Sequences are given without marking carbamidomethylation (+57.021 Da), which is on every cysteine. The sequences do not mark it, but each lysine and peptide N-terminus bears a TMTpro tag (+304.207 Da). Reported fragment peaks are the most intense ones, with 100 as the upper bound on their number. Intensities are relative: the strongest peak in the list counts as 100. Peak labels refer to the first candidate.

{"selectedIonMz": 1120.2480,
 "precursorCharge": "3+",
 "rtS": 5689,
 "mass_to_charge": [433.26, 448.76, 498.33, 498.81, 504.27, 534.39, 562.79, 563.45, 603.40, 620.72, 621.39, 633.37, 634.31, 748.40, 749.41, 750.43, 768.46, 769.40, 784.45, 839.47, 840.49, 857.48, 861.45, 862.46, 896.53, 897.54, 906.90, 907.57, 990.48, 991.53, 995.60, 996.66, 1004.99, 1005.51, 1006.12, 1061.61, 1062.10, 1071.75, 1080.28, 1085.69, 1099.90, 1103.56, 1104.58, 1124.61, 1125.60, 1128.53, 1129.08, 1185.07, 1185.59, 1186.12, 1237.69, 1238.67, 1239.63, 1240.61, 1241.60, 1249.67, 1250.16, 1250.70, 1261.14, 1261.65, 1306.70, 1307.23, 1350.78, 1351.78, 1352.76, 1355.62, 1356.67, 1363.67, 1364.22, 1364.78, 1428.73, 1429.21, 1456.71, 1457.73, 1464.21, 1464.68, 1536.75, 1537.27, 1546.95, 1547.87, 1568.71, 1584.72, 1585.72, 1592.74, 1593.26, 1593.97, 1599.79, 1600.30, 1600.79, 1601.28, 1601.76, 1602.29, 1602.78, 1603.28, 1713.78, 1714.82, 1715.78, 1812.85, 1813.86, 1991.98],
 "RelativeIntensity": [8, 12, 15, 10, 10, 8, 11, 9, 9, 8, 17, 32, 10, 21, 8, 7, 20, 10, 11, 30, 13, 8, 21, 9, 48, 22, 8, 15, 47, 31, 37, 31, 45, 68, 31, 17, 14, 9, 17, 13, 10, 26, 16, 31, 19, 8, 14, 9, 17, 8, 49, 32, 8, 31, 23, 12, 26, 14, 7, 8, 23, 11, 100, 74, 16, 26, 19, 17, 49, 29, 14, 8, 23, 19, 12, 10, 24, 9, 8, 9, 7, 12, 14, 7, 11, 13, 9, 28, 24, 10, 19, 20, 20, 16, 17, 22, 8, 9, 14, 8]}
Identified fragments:
504.27	y4
633.37	y5 +E
748.40	y6 +D
861.45	y7 +I
990.48	y8 +E
1103.56	y9 +I
1240.61	y10 +H
620.72	y10^2
1355.62	y11 +D
1456.71	y12 +T
1584.72	y13 +Q
1713.78	y14 +E
857.48	y14^2
1812.85	y15 +V
906.90	y15^2
1004.99	y17^2 +PV
1061.61	y18^2 +L
1261.14	y22^2
1464.21	y26^2
433.26	b1 +Q
534.39	b2 +T
621.39	b3 +S
768.46	b4 +F
839.47	b5 +A
896.53	b6 +G
995.60	b7 +V
1124.61	b8 +E
1237.69	b9 +I
1350.78	b10 +L
1546.95	b12 +PV
1129.08	b18^2
1185.07	b19^2 +I
1249.67	b20^2 +E
1306.70	b21^2 +I
1363.67	b22^2 +D
1428.73	b23^2 +E
1536.75	b25^2 +SE
1592.74	b26^2 +L
1991.98	y17-NH3
603.40	b3-H2O
634.31	y5+i
749.41	y6+i
769.40	b4+i
840.49	b5+i
862.46	y7+i
897.54	b6+i
991.53	y8+i
1104.58	y9+i
1125.60	b8+i
1238.67	b9+i
1241.60	y10+i
1351.78	b10+i
1356.67	y11+i
1457.73	y12+i
1547.87	b12+i
1585.72	y13+i
Proposed peptide: QTSFAGVEILPVVEQTDHIEIDESELR
Confidence in the match: 0.99
Modified residues: only the fixed ones
Molecular formula: C141[13C]7H237N35[15N]2O51
Calculated mass: 3357.7265 Da
Explained intensity: 62%
Bond coverage: 24 of 26
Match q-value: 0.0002
From protein: Peptide chain release factor 2 (prfB, A0A291Q8M4)
Species: Streptomyces formicae

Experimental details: The sample originates from Streptomyces formicae. Sample conditions: material: whole-cell biomass; medium: SFM agar; time: 5 days growth. enzyme=trypsin. Spectra from Orbitrap Eclipse, fragmentation method CID. Fragment m/z values are accurate only to about 0.5.